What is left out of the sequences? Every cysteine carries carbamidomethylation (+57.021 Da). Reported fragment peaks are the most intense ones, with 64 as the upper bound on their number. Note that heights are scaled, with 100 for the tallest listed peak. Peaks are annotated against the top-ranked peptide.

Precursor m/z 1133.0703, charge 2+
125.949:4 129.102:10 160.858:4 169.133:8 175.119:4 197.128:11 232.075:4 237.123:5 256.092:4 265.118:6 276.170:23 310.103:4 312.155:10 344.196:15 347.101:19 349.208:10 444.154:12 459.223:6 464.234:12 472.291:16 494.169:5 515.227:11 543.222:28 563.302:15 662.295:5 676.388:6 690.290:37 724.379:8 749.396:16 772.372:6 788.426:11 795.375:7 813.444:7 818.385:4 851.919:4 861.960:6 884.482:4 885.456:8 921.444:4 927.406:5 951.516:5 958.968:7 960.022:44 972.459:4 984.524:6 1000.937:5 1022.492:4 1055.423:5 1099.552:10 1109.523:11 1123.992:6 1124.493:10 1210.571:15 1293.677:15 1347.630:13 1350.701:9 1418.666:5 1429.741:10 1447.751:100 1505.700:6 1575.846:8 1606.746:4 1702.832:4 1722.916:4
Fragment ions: {"349.208": "y3", "464.234": "y4", "563.302": "y5", "676.388": "y6", "813.444": "y7", "884.482": "y8", "1293.677": "y12", "1350.701": "y13", "1447.751": "y14", "724.379": "y14^2+", "1575.846": "y15", "788.426": "y15^2+", "1722.916": "y16", "861.960": "y16^2+", "960.022": "y18^2+", "232.075": "b2", "347.101": "b3", "444.154": "b4", "543.222": "b5", "690.290": "b6", "818.385": "b7", "972.459": "b9", "795.375": "b15^2+", "1702.832": "b16", "851.919": "b16^2+", "958.968": "b18^2+", "129.102": "y1-H2O", "1429.741": "y14-H2O", "951.516": "y18-NH3^2+", "515.227": "a5", "662.295": "a6", "169.133": "int PV-CO", "197.128": "int PV", "276.170": "int FK", "312.155": "int DPV", "344.196": "int PVF", "459.223": "int DPVF", "472.291": "int PVFK"}
Match: ACDPVFKPGPPTNAHIVDTTK (high)
Intensity explained: 75% | Bonds covered: 14 of 20 | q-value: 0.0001 | From protein: Titin (TTN, Q8WZ42) | Protein positions: 24840-24860 | Taxon: Homo sapiens | Precursor neutral mass: 2264.126 Da | Stretches of unproven order: A1-C2, P10-N13, T19-K21

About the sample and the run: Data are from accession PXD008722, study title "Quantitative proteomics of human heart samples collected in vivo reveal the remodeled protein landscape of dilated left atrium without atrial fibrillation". Sample organism: Homo sapiens. Recorded for this sample: material: right atrium biopsy; clinical group: mitral valve regurgitation; fraction: 2. Protein digestion was performed with trypsin. Instrument: Q Exactive; fragmentation: HCD.